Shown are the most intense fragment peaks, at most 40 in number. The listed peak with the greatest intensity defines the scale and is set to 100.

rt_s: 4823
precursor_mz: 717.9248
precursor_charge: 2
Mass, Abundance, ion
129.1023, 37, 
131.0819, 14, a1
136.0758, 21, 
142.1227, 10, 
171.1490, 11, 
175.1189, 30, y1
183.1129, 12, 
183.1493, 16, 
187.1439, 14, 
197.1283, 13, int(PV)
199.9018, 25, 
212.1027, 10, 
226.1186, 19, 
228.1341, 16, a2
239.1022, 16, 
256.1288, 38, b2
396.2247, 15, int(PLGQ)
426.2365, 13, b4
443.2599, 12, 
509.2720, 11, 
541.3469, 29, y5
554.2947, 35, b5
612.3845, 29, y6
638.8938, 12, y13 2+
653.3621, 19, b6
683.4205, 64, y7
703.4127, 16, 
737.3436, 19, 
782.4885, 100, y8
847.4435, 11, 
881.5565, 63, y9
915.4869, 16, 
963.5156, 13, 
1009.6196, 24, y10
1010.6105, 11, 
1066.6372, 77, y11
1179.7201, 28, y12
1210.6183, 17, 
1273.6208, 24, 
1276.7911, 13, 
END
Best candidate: (cam)-TPLGQVVAAPVVAR [medium, 80%]; other [very low, 20%]
Measured neutral mass: 1433.835 Da

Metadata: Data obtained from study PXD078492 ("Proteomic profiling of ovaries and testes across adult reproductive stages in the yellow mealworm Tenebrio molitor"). Source organism: Tenebrio molitor. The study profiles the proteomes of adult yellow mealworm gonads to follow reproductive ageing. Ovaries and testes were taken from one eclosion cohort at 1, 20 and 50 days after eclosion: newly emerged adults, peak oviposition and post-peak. Sample details: material: ovary; time: 1 days post-eclosion. Proteins were digested with trypsin. Instrument and fragmentation method: Q Exactive HF, HCD.